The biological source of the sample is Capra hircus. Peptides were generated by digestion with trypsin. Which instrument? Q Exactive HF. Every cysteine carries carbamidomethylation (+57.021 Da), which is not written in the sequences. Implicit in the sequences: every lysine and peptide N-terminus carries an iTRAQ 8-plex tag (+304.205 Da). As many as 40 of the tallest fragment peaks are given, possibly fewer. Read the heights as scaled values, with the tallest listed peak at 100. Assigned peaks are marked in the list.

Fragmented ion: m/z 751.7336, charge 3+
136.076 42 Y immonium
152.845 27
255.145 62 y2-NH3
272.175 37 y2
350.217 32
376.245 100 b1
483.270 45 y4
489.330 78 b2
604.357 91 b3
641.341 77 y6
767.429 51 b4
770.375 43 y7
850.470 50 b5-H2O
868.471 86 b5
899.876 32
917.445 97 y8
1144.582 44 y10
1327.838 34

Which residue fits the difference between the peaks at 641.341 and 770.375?
The two peaks differ by 129.034; this matches glutamate (E), residue mass 129.043.

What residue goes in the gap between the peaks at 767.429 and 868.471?
The spacing of 101.042 matches threonine (T), whose residue mass is 101.048.

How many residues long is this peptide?
Residue count: 17.

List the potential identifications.
1) AIDYTIQNIFESAPNPR | 99%

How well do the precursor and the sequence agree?
The computed m/z is 751.7321; the error is therefore +2.0 ppm.

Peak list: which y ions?
y2, y4, y6, y7, y8 and y10.